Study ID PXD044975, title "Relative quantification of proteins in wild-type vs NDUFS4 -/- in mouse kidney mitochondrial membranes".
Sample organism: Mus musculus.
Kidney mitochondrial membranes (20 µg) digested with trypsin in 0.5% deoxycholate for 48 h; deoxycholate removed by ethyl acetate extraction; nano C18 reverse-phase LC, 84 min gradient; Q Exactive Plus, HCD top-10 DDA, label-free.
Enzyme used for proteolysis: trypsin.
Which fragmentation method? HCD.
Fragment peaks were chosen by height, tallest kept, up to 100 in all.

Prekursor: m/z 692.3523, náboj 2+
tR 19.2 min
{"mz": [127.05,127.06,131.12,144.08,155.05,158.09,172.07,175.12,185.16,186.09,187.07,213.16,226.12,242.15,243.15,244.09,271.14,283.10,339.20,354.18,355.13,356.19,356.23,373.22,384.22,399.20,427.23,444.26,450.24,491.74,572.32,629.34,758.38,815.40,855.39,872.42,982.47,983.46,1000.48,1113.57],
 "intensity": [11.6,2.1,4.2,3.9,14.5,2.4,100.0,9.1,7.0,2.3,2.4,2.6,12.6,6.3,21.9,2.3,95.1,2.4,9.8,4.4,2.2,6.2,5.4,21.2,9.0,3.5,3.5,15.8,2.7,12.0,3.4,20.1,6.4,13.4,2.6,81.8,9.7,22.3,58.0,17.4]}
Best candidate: GNVIQGGEGQAPTR
Confidence: secure
PTMs: none
Chemical formula: C56H94N20O21
Theoretical neutral mass: 1382.6902 Da
Backbone bonds with an ion: 11 of 13
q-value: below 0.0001
Protein: Acetyl-CoA acetyltransferase, mitochondrial (Acat1, Q8QZT1)
Position in protein: 89-102
Organism: Mus musculus
Precursor neutral mass: 1382.690 Da
Annotated peaks:
144.08 → a2
155.05 → b2-NH3
158.09 → y1-NH3
172.07 → b2
175.12 → y1
185.16 → int(VI-CO)
186.09 → int(QG)
187.07 → int(GE)
213.16 → int(VI)
242.15 → int(IQ)
243.15 → a3
244.09 → int(GGE)
271.14 → b3
354.18 → int(GQAP)
356.19 → y3-NH3
356.23 → a4
373.22 → y3
384.22 → b4
399.20 → y8-H2O²⁺
427.23 → y4-NH3
444.26 → y4
491.74 → y10-H2O²⁺
572.32 → y5
629.34 → y6
758.38 → y7
815.40 → y8
855.39 → y9-NH3
872.42 → y9
982.47 → y10-H2O
983.46 → y10-NH3
1000.48 → y10
1113.57 → y11